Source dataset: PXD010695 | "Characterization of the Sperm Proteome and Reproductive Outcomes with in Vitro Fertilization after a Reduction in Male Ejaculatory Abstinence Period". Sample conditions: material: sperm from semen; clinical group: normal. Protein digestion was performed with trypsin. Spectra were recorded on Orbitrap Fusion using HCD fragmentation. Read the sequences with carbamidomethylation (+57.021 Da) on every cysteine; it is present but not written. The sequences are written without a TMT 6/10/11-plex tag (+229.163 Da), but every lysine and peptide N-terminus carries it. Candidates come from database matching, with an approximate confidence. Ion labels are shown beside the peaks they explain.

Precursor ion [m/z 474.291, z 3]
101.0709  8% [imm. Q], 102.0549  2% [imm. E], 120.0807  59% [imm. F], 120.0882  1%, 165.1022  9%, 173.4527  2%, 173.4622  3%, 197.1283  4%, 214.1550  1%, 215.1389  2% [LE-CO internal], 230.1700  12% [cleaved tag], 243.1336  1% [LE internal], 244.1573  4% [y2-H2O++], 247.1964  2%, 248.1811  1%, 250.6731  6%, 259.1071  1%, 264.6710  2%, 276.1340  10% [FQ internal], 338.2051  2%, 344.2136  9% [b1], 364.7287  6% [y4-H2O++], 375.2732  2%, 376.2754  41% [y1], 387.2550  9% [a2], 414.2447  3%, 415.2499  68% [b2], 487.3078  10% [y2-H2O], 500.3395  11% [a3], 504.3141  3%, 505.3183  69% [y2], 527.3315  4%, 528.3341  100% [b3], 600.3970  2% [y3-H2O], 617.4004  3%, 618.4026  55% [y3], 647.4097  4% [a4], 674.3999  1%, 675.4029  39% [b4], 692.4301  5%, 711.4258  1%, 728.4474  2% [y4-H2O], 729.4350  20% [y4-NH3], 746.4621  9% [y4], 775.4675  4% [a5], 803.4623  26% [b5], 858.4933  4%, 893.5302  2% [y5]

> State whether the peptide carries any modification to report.
The answer is no.

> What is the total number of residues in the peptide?
Residues: 8.

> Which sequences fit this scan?
NAIFQLEK, 99%

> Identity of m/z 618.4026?
m/z 618.4026 corresponds to y3, i.e. the last 3 residues (LEK), charge 1+.

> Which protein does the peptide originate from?
Ubiquitin-like modifier-activating enzyme 6 (UBA6, A0AVT1), residues 823 to 830.